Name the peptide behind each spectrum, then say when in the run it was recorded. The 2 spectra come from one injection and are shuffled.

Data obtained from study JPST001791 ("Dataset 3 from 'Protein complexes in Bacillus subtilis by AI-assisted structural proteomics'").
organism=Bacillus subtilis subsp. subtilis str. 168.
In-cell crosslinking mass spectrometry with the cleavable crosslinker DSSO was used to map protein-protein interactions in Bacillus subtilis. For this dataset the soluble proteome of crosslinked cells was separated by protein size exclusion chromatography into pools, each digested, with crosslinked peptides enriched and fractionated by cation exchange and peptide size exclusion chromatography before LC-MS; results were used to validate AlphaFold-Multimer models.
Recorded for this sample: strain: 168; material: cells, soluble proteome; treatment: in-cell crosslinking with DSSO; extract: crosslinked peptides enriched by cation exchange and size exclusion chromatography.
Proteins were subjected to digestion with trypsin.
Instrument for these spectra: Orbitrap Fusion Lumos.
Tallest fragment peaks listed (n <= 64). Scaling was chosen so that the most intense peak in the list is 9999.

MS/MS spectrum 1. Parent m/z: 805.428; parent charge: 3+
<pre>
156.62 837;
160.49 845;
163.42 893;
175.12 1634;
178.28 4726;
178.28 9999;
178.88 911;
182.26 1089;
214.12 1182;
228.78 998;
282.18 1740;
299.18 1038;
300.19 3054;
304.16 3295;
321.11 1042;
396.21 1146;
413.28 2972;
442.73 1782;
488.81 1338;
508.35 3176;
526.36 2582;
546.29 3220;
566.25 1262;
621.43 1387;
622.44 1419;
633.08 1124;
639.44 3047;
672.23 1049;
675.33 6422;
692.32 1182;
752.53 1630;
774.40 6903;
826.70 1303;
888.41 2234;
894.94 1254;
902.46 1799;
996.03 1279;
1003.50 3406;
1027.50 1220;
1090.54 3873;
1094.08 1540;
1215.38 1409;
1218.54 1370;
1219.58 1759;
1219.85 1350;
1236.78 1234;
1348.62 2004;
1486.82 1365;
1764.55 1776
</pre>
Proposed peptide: LSVLLLLNEAEESTQVEELER 0.99
Assignments:
- 175.12: y1
- 282.18: b3-H2O
- 300.19: b3
- 304.16: y2
- 413.28: b4
- 442.73: y7-H2O(2+)
- 508.35: b5-H2O
- 526.36: b5
- 546.29: y4
- 621.43: b6-H2O
- 639.44: b6
- 675.33: y5
- 752.53: b7
- 774.40: y6
- 888.41: y15(2+)
- 902.46: y7
- 1003.50: y8
- 1090.54: y9
- 1219.58: y10
- 1348.62: y11
Retention time: 95.8 min

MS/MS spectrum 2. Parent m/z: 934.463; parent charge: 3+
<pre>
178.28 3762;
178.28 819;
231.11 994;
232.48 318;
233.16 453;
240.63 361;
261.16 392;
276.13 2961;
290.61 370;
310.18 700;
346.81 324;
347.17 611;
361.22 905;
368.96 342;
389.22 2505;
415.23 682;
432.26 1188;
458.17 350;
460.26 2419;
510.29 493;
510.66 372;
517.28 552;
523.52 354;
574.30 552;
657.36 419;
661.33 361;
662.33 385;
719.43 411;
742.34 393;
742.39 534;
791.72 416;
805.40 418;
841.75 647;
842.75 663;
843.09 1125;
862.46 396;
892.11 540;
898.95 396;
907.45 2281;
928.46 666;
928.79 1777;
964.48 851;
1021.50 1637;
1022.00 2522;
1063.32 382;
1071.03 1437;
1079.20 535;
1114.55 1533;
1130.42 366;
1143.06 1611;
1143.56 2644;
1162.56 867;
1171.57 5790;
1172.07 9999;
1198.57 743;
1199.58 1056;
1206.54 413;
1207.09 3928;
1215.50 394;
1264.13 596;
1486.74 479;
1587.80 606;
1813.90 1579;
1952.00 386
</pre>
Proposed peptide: GAFLAGGSVNNPETSSYHLEIFSLYK 0.99
Assignments:
- 233.16: int. FL-CO
- 261.16: int. FL
- 276.13: b3
- 310.18: y2
- 361.22: a4
- 389.22: b4
- 432.26: a5
- 460.26: b5
- 510.29: y4
- 517.28: b6
- 574.30: b7
- 657.36: y5
- 661.33: b8
- 742.39: b9-H2O
- 842.75: y23(3+)
- 843.09: y23(3+) iso1
- 907.45: y15(2+)
- 928.46: precursor-H2O(3+)
- 928.79: precursor-NH3(3+)
- 964.48: y16(2+)
- 1021.50: y17(2+)
- 1022.00: y17(2+) iso1
- 1071.03: y18(2+)
- 1114.55: y19(2+)
- 1143.06: y20(2+)
- 1143.56: y20(2+) iso1
- 1162.56: y21-H2O(2+)
- 1171.57: y21(2+)
- 1172.07: y21(2+) iso1
- 1198.57: y22-NH3(2+)
- 1207.09: y22(2+)
- 1587.80: y13
- 1813.90: y15
Retention time: 72.7 min